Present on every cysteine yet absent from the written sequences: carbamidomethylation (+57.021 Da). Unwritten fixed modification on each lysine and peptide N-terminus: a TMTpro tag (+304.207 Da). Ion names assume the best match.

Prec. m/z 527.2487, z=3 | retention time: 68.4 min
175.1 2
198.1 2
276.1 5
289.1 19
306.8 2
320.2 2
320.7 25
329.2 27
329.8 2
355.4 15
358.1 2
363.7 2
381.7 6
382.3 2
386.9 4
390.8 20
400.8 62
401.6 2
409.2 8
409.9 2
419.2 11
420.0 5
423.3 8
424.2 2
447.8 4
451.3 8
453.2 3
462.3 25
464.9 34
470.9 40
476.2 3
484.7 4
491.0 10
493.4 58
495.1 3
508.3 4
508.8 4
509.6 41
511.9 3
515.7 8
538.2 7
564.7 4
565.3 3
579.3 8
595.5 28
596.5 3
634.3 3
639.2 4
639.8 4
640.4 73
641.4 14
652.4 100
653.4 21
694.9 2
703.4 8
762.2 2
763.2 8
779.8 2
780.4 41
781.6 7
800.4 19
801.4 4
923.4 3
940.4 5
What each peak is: 276.1 = y2, 320.7 = b3++, 390.8 = y7++, 400.8 = b4++, 423.3 = y3, 424.2 = y3 M+1, 464.9 = b5++, 470.9 = y8++, 493.4 = b6++, 509.6 = b2, 579.3 = b8++, 595.5 = y5, 596.5 = y5 M+1, 634.3 = y6-H2O, 640.4 = b3, 641.4 = b3 M+1, 652.4 = y6, 653.4 = y6 M+1, 703.4 = b10++, 780.4 = y7, 781.6 = y7 M+1, 800.4 = b4, 801.4 = b4 M+1, 940.4 = y8
Rank 1: GFMCQGGDFTR 99%
PTMs: only the fixed ones
Calculated monoisotopic mass: 1578.7244 Da
Precursor mass error: -0.1 ppm
Share of listed intensity explained: 73%
Bonds covered: 8 of 10
Source protein: Peptidyl-prolyl cis-trans isomerase A (Ppia, P17742)
Species: Mus musculus

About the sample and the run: The analysed material came from Mus musculus. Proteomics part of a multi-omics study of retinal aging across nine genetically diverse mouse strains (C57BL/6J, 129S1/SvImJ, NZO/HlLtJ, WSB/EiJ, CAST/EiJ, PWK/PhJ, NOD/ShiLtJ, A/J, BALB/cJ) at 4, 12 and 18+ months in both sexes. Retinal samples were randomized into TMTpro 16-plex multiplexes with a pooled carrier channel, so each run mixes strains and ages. Experimental condition: material: retina; mixed conditions: nine mouse strains at 4, 12 and 18 months, both sexes, plus pooled carrier channel. Protease for the digest: trypsin. Instrument: Orbitrap Eclipse; fragmentation: CID. Expect fragment mass errors of up to 0.5 m/z.